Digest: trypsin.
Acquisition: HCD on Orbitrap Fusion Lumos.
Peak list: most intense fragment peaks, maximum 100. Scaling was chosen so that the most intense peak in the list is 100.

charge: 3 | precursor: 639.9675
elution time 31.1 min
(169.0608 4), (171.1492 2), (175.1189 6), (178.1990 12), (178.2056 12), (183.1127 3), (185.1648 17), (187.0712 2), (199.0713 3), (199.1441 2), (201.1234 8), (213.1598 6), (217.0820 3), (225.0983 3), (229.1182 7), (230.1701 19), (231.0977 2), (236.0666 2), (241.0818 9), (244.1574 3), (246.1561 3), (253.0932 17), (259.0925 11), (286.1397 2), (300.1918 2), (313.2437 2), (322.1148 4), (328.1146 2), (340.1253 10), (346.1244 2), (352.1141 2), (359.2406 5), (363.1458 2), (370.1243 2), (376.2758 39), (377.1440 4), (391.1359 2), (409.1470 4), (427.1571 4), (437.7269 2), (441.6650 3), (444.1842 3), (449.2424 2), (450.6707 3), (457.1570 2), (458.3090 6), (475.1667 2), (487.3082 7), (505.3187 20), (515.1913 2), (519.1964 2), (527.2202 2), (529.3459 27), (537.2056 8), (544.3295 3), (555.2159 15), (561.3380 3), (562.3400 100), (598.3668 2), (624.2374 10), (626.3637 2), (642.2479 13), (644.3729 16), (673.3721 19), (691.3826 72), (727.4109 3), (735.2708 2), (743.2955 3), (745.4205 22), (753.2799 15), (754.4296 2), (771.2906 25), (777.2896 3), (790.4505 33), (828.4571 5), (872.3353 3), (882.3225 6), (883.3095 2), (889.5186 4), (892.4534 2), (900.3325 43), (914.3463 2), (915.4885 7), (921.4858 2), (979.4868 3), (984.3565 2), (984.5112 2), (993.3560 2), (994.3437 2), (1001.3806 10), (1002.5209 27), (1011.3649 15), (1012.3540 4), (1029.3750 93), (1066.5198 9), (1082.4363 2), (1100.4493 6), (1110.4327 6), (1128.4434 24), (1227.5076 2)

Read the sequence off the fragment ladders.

The precursor has m/z 639.9675 and charge 3+, which gives a neutral mass of 1916.881 Da.

Take water plus a proton (19.018) as the start and read the y series from the C-terminus:
y1 376.2758: +357.2580 = K(+229.16)
y2 505.3187: +129.0429 = E
y3 562.3400: +57.0213 = G
y4 691.3826: +129.0426 = E
y5 790.4505: +99.0679 = V
y6 889.5186: +99.0681 = V
MH+ - last y ion: 1028.37 = an unassigned stretch

b series from the N-terminal end, starting value H+ (1.007):
b2 253.0932: +252.0859 = a gap consistent with D + H
b3 340.1253: +87.0321 = S
b4 427.1571: +87.0318 = S
b5 555.2159: +128.0588 = Q
b6 642.2479: +87.0320 = S
b7 771.2906: +129.0427 = E
b8 900.3325: +129.0419 = E
b9 1029.3750: +129.0425 = E
b10 1128.4434: +99.0684 = V
b11 1227.5076: +99.0642 = V

So far the sequence reads <gap 252.0859>SSQSEEEVVEGEK[+229.1629], with masses in place of the unread parts.

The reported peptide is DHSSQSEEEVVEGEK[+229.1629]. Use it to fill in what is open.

252.0859: DH, 252.086 by calculation
The whole peptide comes to 1916.880 Da, against 1916.881 measured.

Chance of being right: 0.99
Peaks accounted for: y(3) 562.3400 | b(9) 1029.3750 | y(4) 691.3826 | b(8) 900.3325 | y(1) 376.2758 | y(5) 790.4505 | b(7) 771.2906 | b(10) 1128.4434 | y(2) 505.3187 | whole tag 230.1701 | y(4)-H2O 673.3721 | b(2) 253.0932 | b(9)-H2O 1011.3649 | b(5) 555.2159 | b(7)-H2O 753.2799 | b(6) 642.2479 | int(EE) 259.0925 | b(3) 340.1253 | a(9) 1001.3806 | b(6)-H2O 624.2374 | int(EE-H2O) 241.0818 | int(EV-CO) 201.1234 | b(5)-H2O 537.2056 | int(EV) 229.1182 | y(2)-H2O 487.3082 | b(8)-H2O 882.3225 | b(10)-H2O 1110.4327 | a(10) 1100.4493 | b(3)-H2O 322.1148 | b(4)-H2O 409.1470 | b(4) 427.1571 | int(EG-H2O) 169.0608 | b(7)-H2O++ 377.1440 | y(6) 889.5186 | b(9)-NH3 1012.3540 | y(3)-H2O 544.3295 | int(SE-H2O) 199.0713 | a(2) 225.0983 | b(8)-H2O++ 441.6650 | b(8)++ 450.6707 | int(SE) 217.0820 | y(2)-H2O++ 244.1574 | a(8) 872.3353 | a(7) 743.2955 | int(VV-CO) 171.1492 | int(SEE) 346.1244 | int(VV) 199.1441 | b(9)++ 515.1913 | b(11) 1227.5076 | int(VEG) 286.1397 | int(SEEE) 475.1667 | b(8)-NH3 883.3095 | int(SEE-H2O) 328.1146 | int(EG) 187.0712 | int(EE-CO) 231.0977 | a(5) 527.2202